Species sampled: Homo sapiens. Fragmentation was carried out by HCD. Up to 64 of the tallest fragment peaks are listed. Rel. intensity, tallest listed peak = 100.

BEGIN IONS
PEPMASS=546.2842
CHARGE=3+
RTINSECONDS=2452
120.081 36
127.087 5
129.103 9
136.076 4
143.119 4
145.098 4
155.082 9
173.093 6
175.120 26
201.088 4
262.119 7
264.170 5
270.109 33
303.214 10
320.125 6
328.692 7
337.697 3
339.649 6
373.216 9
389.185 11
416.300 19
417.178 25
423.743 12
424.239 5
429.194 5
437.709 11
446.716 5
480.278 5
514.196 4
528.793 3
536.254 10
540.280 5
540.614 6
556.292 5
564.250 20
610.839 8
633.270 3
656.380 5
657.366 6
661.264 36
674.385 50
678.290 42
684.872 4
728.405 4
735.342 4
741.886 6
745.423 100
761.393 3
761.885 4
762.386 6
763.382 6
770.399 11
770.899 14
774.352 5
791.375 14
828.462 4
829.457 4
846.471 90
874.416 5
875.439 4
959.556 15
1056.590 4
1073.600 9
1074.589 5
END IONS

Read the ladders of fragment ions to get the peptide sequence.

Precursor at m/z 546.2842 and 3+, hence neutral mass 1635.831 Da.

We read the y series from the C-terminus, starting from water plus a proton (19.018):
y1 175.120: +156.102 = R
y2 303.214: +128.094 = K
y3 416.300: +113.086 = L/I
y5 674.385: +258.085 = perhaps E + E
y6 745.423: +71.038 = A
y7 846.471: +101.048 = T
y8 959.556: +113.085 = L/I
y9 1073.600: +114.044 = N
Delta (MH+ - last y): 563.24 = residues not identified by this step

b ions read from the N-terminal end; the starting point is a proton (1.007):
b2 155.082: +154.075 = a gap that may be G + P (this step gives no order)
b3 270.109: +115.027 = D
b4 417.178: +147.069 = F
b5 564.250: +147.072 = F
b6 678.290: +114.040 = N
b7 791.375: +113.085 = L/I

These singly charged ions give only part of the sequence: {154.075}DFFNLTA{258.085}LKR. L = Leu or Ile.

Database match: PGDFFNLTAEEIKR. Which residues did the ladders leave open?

154.075: PG, 154.074 by calculation
258.085: EE, 258.085 by calculation
Total: 1635.826 Da calculated, 1635.831 Da from the precursor.

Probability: 0.99
Explained peaks:
745.423 → y6
846.471 → y7
674.385 → y5
678.290 → b6
120.081 → immonium F
661.264 → b6-NH3
270.109 → b3
175.120 → y1
417.178 → b4
564.250 → b5
416.300 → y3
959.556 → y8
770.899 → y13²⁺ isotope
791.375 → b7
423.743 → y7²⁺
770.399 → y13²⁺
389.185 → a4
536.254 → a5
303.214 → y2
155.082 → b2
373.216 → y6²⁺
1073.600 → y9
610.839 → y10²⁺
262.119 → internal FN
328.692 → y5-H2O²⁺
320.125 → internal GDF
540.614 → prec-NH3³⁺
657.366 → y5-NH3
173.093 → internal TA
741.886 → y12²⁺
763.382 → a7
762.386 → y13-NH3²⁺ isotope
480.278 → y8²⁺
127.087 → a2
874.416 → b8-H2O
656.380 → y5-H2O
774.352 → b7-NH3
264.170 → y4-H2O²⁺
540.280 → prec-H2O³⁺
828.462 → y7-H2O
761.885 → y13-NH3²⁺
145.098 → internal TA-CO
201.088 → internal AE
337.697 → y5²⁺
761.393 → y13-H2O²⁺
528.793 → y9-NH3²⁺